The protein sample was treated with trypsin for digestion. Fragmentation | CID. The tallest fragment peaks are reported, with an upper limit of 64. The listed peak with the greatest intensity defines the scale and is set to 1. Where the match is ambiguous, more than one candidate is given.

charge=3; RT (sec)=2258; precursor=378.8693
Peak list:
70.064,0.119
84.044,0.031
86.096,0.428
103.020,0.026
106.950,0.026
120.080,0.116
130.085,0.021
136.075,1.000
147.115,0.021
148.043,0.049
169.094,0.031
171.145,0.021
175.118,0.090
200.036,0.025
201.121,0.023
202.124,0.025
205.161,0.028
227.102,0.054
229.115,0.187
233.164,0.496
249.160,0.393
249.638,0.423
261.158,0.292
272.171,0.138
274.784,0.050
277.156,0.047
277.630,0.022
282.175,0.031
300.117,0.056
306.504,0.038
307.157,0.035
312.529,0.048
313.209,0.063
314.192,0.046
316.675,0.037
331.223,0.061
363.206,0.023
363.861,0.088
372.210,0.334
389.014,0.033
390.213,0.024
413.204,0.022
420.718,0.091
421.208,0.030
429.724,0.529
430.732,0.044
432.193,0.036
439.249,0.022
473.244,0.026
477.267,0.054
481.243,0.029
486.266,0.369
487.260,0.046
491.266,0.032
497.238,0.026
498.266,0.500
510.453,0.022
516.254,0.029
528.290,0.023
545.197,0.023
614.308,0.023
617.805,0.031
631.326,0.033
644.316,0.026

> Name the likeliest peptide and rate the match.
YLDLPSDRR (99%)

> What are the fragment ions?
175.118 y1 | 331.223 y2 | 372.210 y6 2+ | 429.724 y7 2+ | 486.266 y8 2+ | 277.156 b2 | 313.209 y2-H2O | 314.192 y2-NH3 | 516.254 y4-NH3 | 307.157 y5-NH3 2+ | 363.206 y6-H2O 2+ | 420.718 y7-H2O 2+ | 421.208 y7-NH3 2+ | 249.160 a2 | 300.117 int PSD | 413.204 int DLPS | 70.064 immonium P | 86.096 immonium L/I | 136.075 immonium Y

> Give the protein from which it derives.
Peptidase M48 domain-containing protein (HFX_2085, I3R6B6), residues 134 to 142; it is shared, with other genes numbering 1.